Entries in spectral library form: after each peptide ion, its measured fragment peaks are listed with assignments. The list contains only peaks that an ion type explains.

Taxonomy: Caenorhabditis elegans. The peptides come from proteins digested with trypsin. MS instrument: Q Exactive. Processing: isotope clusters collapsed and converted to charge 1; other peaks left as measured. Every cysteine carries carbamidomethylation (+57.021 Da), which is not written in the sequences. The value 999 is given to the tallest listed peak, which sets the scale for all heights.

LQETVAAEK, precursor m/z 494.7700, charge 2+
pico 747.387 intens. 999 <y7+>
pico 418.230 intens. 506 <y4+>
pico 857.437 intens. 414 <y8-H2O+>
pico 858.421 intens. 372 <y8-NH3+>
pico 242.150 intens. 362 <b2+>
pico 147.113 intens. 354 <y1+>
pico 618.348 intens. 336 <y6+>
pico 347.193 intens. 332 <y3+>
pico 875.446 intens. 308 <y8+>
pico 225.123 intens. 238 <b2-NH3+>
pico 729.377 intens. 227 <y7-H2O+>
pico 276.155 intens. 218 <y2+>
pico 258.145 intens. 210 <y2-H2O+>
pico 517.299 intens. 167 <y5+>
pico 454.229 intens. 115 <b4-H2O+>
pico 213.087 intens. 94 <internal-ET-H2O>
pico 201.123 intens. 87 <internal-TV>
pico 472.244 intens. 79 <b4+>
pico 173.129 intens. 76 <internal-TV-CO>
pico 371.193 intens. 73 <b3+>
pico 330.165 intens. 69 <y3-NH3+>
pico 173.092 intens. 68 <internal-AE-CO>
pico 401.206 intens. 68 <y4-NH3+>
pico 201.087 intens. 61 <internal-AE>
pico 231.098 intens. 57 <internal-ET>
Probability: 99%